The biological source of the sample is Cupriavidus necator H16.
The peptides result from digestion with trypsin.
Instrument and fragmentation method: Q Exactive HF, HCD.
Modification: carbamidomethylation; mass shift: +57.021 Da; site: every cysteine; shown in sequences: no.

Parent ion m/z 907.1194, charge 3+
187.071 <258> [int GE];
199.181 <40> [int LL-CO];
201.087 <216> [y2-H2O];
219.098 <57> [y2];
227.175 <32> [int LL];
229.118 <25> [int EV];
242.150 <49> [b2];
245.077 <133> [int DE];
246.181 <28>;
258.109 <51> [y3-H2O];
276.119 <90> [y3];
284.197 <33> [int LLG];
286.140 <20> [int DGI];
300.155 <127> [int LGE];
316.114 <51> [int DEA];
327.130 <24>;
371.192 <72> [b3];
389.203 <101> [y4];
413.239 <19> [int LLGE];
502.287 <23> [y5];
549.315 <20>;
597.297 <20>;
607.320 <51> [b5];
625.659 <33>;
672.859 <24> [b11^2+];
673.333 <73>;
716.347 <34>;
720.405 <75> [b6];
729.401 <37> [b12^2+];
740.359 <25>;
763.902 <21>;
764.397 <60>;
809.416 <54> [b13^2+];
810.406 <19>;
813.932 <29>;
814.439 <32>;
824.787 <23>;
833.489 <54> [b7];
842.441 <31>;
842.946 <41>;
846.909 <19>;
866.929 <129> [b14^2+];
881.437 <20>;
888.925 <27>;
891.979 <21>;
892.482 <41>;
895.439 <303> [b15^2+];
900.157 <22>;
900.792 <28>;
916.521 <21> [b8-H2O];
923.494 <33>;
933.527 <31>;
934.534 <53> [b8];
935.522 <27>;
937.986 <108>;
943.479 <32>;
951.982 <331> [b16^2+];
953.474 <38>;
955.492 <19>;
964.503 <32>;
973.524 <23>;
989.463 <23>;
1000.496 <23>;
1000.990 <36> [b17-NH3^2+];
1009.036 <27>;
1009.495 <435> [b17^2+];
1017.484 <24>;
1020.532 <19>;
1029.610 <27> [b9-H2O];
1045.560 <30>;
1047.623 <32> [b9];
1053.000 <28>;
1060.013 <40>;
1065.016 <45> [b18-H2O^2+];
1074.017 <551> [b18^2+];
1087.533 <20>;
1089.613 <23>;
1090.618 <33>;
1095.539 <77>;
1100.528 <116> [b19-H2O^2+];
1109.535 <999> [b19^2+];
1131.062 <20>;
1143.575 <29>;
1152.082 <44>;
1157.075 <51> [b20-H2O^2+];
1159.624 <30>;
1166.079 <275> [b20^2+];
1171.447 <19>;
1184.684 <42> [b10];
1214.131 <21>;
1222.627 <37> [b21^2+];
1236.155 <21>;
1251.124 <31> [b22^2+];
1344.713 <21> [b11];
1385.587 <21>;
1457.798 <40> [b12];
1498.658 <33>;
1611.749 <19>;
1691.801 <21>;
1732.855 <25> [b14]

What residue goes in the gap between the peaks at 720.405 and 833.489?
The spacing comes out at 113.084. That corresponds to leucine or isoleucine (L/I), residue mass 113.084.

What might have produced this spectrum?
IQEVHLLTLHCLCDGIDEALLGEA
Confidence: 99%